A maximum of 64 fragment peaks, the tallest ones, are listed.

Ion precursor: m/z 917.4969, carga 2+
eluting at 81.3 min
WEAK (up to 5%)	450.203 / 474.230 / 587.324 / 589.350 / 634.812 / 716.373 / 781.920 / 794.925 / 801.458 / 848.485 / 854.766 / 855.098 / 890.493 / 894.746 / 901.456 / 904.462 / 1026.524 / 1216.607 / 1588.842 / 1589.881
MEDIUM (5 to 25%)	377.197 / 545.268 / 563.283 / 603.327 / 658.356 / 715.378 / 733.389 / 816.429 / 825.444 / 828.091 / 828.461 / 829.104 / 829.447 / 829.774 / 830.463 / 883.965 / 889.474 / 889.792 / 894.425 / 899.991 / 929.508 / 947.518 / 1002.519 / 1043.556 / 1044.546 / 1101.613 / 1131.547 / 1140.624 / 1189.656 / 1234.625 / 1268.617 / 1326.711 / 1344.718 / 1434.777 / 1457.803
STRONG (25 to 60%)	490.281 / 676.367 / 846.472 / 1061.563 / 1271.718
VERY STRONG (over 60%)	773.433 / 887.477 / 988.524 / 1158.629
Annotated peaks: 377.197 is y3 +MAR | 490.281 is y4 +I | 589.350 is y5 +V | 773.433 is y7 +PS | 887.477 is y8 +N | 988.524 is y9 +T | 1101.613 is y10 +L | 1271.718 is y12 +LG | 1434.777 is y13 +Y | 781.920 is y14++ +Q | 825.444 is y15++ +S | 563.283 is b5 | 676.367 is b6 +L | 733.389 is b7 +G | 846.472 is b8 +L | 947.518 is b9 +T | 1061.563 is b10 +N | 1344.718 is b13 +PSV | 1457.803 is b14 +I | 1588.842 is b15 +M | 816.429 is y15-H2O++ | 545.268 is b5-H2O | 658.356 is b6-H2O | 715.378 is b7-H2O | 828.461 is b8-H2O | 829.447 is b8-NH3 | 929.508 is b9-H2O | 1043.556 is b10-H2O | 1044.546 is b10-NH3 | 1326.711 is b13-H2O
ID: IASQYLGLTNPSVIMAR, secure
Precursor error: -1.4 ppm; Neutral mass: 1832.979 Da; Order not shown by the fragments: I1-A2, P11-S12, A16-R17

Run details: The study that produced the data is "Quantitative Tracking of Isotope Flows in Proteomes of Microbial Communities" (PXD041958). Conditions of this sample: organism: acid mine drainage microbial community; material: biofilm; time: time point 0; setting: laboratory bioreactor, 40 °C, aerobic. enzyme=trypsin. Acquisition: CID on LTQ Orbitrap Velos.